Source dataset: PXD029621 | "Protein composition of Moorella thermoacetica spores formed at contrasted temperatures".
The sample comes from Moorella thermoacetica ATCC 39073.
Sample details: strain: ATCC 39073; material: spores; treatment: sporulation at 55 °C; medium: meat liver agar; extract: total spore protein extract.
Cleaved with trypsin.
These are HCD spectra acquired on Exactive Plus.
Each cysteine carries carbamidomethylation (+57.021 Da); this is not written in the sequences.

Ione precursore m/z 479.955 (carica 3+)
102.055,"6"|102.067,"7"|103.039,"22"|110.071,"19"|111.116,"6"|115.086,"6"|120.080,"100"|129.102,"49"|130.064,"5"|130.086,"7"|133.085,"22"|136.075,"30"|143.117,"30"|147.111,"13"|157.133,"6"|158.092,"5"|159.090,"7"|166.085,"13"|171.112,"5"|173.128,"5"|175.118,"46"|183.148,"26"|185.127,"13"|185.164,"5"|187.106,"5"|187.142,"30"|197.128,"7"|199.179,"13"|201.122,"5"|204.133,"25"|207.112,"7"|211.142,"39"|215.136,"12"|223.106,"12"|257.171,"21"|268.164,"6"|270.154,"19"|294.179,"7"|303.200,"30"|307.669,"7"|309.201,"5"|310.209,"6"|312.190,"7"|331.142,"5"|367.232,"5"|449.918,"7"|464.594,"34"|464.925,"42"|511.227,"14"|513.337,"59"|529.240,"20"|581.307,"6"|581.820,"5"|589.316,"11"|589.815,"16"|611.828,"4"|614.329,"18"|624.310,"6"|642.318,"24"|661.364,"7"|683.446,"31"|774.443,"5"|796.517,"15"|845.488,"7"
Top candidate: PLTCGIIGLPLVGK
Estimated probability: 99%
PTMs: only the fixed ones; Chemical formula: C66H116N16O17S; Calculated mass: 1436.8425 Da; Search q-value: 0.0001; Order not shown by the fragments: P1-L2, C4-G5, G8-L9, P10-L11
Peak annotations:
129.102 → y1-H2O
130.086 → y1-NH3
147.111 → y1
183.148 → a2
187.106 → y2-NH3
204.133 → y2
211.142 → b2
257.171 → y5++
268.164 → GLP internal
294.179 → b3-H2O
303.200 → y3
310.209 → PLV internal
312.190 → b3
331.142 → CGI internal
367.232 → PLVG internal
511.227 → b5-H2O
513.337 → y5
529.240 → b5
614.329 → a6
624.310 → b6-H2O
642.318 → b6
683.446 → y7
796.517 → y8